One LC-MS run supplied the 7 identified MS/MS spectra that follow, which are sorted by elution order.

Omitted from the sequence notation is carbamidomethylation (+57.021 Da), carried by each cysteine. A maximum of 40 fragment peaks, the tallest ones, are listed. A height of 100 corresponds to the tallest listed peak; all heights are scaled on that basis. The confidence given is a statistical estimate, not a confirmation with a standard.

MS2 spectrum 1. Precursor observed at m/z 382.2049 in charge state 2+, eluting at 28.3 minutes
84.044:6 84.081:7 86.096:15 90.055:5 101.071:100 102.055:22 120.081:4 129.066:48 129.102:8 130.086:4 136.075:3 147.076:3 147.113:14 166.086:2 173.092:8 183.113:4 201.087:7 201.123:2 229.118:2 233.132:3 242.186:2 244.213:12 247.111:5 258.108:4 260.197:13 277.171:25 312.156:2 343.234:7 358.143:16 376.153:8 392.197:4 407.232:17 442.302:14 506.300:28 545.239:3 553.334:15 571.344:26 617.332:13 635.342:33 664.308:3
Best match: GAEVM[+15.9949]LK, 99%
Peak labels:
- 84.044: imm(E-H2O)
- 84.081: imm(K-NH3)
- 86.096: imm(L/I)
- 101.071: a2+
- 102.055: imm(E)
- 129.066: b2+
- 129.102: y1-H2O+
- 130.086: y1-NH3+
- 147.113: y1+
- 173.092: int AE-CO
- 201.087: int AE
- 201.123: int EV-CO
- 229.118: int EV
- 242.186: y2-H2O+
- 247.111: int VM[+15.9949]
- 258.108: b3+
- 260.197: y2+
- 343.234: y3-CH4SO+
- 358.143: int EVM[+15.9949]-H2O
- 376.153: int EVM[+15.9949]
- 407.232: y3+
- 442.302: y4-CH4SO+
- 506.300: y4+
- 571.344: y5-CH4SO+
- 617.332: y5-H2O+
- 635.342: y5+

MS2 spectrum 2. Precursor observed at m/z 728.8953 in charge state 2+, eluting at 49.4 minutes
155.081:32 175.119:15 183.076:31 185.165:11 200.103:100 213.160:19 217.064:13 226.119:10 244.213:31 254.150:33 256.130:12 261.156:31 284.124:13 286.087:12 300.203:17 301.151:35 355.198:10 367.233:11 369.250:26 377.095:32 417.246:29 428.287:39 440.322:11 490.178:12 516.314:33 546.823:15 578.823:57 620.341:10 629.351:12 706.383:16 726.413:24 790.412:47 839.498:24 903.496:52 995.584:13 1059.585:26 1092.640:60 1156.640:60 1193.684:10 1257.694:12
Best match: AQTPGVLSQM[+15.9949]PALK, 90%
Peak labels:
- 155.081: int PG
- 183.076: b2-NH3+
- 185.165: int VL-CO
- 200.103: b2+
- 213.160: int VL
- 254.150: int PGV
- 256.130: int TPG
- 284.124: b3-NH3+
- 301.151: b3+
- 355.198: int TPGV
- 367.233: int PGVL
- 428.287: y4+
- 546.823: y11-CH4SO++
- 578.823: y11++
- 620.341: y12-H2O++
- 629.351: y12++
- 726.413: y7-CH4SO+
- 790.412: y7+
- 839.498: y8-CH4SO+
- 903.496: y8+
- 995.584: y10-CH4SO+
- 1059.585: y10+
- 1092.640: y11-CH4SO+
- 1156.640: y11+
- 1193.684: y12-CH4SO+
- 1257.694: y12+

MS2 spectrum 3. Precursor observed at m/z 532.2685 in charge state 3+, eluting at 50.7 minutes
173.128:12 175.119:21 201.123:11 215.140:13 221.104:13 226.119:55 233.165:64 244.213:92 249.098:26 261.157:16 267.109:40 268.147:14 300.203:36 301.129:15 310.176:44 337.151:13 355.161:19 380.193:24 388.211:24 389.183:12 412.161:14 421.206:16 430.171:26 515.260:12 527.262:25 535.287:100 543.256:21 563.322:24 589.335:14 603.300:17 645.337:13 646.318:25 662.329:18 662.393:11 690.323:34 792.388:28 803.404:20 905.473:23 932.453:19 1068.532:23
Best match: FIEHYIEQPQYK, 99%
Peak labels:
- 226.119: int QP
- 233.165: a2+
- 249.098: int EH-H2O
- 261.157: b2+
- 267.109: int EH
- 268.147: y4++
- 301.129: int HY
- 310.176: y2+
- 337.151: int EQP-H2O
- 355.161: int EQP
- 380.193: int IEH
- 389.183: int PQY
- 412.161: int EHY-H2O
- 421.206: y3-NH3+
- 430.171: int EHY
- 527.262: b4+
- 535.287: y4+
- 543.256: int IEHY
- 603.300: y9++
- 646.318: y5-NH3+
- 662.329: a5+
- 690.323: b5+
- 792.388: y6+
- 803.404: b6+
- 905.473: y7+
- 932.453: b7+
- 1068.532: y8+

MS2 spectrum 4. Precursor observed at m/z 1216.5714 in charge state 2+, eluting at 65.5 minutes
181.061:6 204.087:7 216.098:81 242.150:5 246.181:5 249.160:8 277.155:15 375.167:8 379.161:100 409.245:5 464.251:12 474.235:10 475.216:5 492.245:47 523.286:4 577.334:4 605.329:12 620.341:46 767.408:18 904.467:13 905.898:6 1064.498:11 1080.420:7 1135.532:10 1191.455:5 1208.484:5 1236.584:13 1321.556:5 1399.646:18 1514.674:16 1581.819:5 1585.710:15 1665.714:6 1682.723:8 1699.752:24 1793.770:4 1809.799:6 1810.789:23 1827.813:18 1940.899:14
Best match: SQYLIQNADYTACHFPNYVK, 99%
Peak labels:
- 216.098: b2+
- 242.150: int IQ
- 246.181: y2+
- 249.160: int YL-CO
- 277.155: int YL
- 375.167: int PNY
- 379.161: b3+
- 409.245: y3+
- 464.251: a4+
- 474.235: b4-H2O+
- 475.216: b4-NH3+
- 492.245: b4+
- 523.286: y4+
- 577.334: a5+
- 605.329: b5+
- 620.341: y5+
- 767.408: y6+
- 904.467: y7+
- 905.898: y15-NH3++
- 1064.498: y8+
- 1135.532: y9+
- 1236.584: y10+
- 1399.646: y11+
- 1514.674: y12+
- 1585.710: y13+
- 1682.723: y14-NH3+
- 1699.752: y14+
- 1809.799: y15-H2O+
- 1810.789: y15-NH3+
- 1827.813: y15+
- 1940.899: y16+

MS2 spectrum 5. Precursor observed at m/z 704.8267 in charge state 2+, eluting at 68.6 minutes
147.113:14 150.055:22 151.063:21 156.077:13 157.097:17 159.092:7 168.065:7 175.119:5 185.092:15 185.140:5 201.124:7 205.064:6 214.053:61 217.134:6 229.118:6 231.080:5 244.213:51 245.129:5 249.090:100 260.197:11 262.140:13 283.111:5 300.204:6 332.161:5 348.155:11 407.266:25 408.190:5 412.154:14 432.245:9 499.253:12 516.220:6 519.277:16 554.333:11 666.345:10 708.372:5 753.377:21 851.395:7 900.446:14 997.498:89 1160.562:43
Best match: TM[+15.9949]YPFSFSGIDK, 99%
Peak labels:
- 147.113: y1+
- 185.092: b2-CH4SO+
- 201.124: int ID-CO
- 217.134: int PF-CO
- 229.118: int ID
- 231.080: b2-H2O+
- 245.129: int PF
- 249.090: b2+
- 262.140: y2+
- 332.161: int PFS
- 348.155: b3-CH4SO+
- 408.190: int YPF
- 412.154: b3+
- 432.245: y4+
- 499.253: y9++
- 519.277: y5+
- 666.345: y6+
- 753.377: y7+
- 900.446: y8+
- 997.498: y9+
- 1160.562: y10+

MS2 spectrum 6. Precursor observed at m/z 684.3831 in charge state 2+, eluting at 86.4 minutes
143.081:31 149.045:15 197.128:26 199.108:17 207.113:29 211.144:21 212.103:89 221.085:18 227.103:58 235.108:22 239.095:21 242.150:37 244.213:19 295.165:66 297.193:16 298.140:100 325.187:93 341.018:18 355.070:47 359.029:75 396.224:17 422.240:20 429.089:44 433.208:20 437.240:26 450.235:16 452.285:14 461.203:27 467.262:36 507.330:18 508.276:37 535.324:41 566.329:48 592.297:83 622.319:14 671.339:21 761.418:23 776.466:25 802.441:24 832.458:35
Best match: AAVPNIPLPEAYL, 90%
Peak labels:
- 143.081: b2+
- 242.150: b3+
- 295.165: y2+
- 298.140: int PEA
- 325.187: int PNI
- 422.240: int PNIP
- 437.240: int PLPE
- 461.203: int PEAY
- 508.276: int PLPEA
- 535.324: int PNIPL
- 566.329: b6+
- 592.297: y5+
- 671.339: int PLPEAY
- 776.466: b8+
- 802.441: y7+

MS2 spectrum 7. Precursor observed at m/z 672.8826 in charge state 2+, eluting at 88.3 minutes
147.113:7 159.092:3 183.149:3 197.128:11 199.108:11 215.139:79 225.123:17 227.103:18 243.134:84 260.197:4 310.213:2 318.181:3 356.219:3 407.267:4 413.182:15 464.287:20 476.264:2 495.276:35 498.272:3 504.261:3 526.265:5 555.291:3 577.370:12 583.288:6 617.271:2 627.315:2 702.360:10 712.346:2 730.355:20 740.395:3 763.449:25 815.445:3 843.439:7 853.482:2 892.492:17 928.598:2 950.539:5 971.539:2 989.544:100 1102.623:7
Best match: ELIPEWLGFIK, 99%
Peak labels:
- 147.113: y1+
- 159.092: imm(W)
- 199.108: int PE-CO
- 215.139: a2+
- 225.123: b2-H2O+
- 227.103: int PE
- 243.134: b2+
- 260.197: y2+
- 318.181: int LGF
- 356.219: b3+
- 407.267: y3+
- 413.182: int PEW
- 464.287: y4+
- 495.276: y8++
- 504.261: int WLGF
- 526.265: int IPEW
- 577.370: y5+
- 583.288: int PEWLG
- 730.355: int PEWLGF
- 763.449: y6+
- 892.492: y7+
- 971.539: y8-H2O+
- 989.544: y8+
- 1102.623: y9+

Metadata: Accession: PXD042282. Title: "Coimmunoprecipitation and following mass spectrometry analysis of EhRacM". Species sampled: Entamoeba histolytica HM-1:IMSS. Sample conditions: strain: HM-1:IMSS; material: trophozoites; genotype: HA-EhRacM overexpression; treatment: DSP crosslinking; medium: BIS medium; extract: anti-HA co-immunoprecipitation eluate. Digestion protease: trypsin. Note that the instrument was Orbitrap Fusion Lumos.